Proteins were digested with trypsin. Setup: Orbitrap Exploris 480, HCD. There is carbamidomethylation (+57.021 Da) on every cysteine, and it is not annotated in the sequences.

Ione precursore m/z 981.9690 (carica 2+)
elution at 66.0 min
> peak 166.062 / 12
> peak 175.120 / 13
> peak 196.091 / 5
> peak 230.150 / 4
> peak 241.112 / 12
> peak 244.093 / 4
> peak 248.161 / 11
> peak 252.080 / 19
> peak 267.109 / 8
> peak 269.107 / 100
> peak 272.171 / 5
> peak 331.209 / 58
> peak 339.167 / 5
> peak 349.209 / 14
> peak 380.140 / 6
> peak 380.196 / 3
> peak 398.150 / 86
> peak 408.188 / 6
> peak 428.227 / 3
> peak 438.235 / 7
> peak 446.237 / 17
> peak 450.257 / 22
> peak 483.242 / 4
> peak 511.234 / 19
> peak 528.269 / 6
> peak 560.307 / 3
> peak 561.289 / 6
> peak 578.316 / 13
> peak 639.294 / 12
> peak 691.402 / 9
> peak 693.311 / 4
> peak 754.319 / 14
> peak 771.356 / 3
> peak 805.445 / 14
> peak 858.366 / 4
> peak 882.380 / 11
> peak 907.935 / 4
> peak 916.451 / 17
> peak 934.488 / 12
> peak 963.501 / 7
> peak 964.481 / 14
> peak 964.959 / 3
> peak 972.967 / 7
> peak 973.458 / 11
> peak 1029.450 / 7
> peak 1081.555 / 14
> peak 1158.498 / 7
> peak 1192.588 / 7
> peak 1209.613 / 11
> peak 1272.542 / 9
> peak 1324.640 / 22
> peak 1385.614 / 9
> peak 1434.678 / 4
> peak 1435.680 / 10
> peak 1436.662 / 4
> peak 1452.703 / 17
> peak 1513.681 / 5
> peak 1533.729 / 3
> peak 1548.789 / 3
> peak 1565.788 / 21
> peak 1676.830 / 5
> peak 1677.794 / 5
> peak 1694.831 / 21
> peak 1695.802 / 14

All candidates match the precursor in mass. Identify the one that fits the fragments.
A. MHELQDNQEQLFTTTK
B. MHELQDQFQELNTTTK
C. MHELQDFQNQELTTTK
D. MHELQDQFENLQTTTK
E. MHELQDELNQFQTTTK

Candidate D, MHELQDQFENLQTTTK.

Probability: 99%
What each peak is:
mz,ion
230.150,y(2)-H2O
241.112,a(2)
244.093,QD internal
248.161,y(2)
267.109,HE internal
269.107,b(2)
349.209,y(3)
380.140,b(3)-H2O
380.196,HEL internal
398.150,b(3)
450.257,y(4)
483.242,a(4)
511.234,b(4)
560.307,y(5)-H2O
561.289,y(5)-NH3
578.316,y(5)
639.294,b(5)
691.402,y(6)
693.311,b(11) 2+
754.319,b(6)
805.445,y(7)
882.380,b(7)
907.935,y(15)-NH3 2+
916.451,y(15) 2+
934.488,y(8)
972.967,precursor-H2O 2+
973.458,precursor-NH3 2+
1029.450,b(8)
1081.555,y(9)
1158.498,b(9)
1192.588,y(10)-NH3
1209.613,y(10)
1272.542,b(10)
1324.640,y(11)
1385.614,b(11)
1434.678,y(12)-H2O
1435.680,y(12)-NH3
1452.703,y(12)
1513.681,b(12)
1565.788,y(13)
1676.830,y(14)-H2O
1677.794,y(14)-NH3
1694.831,y(14)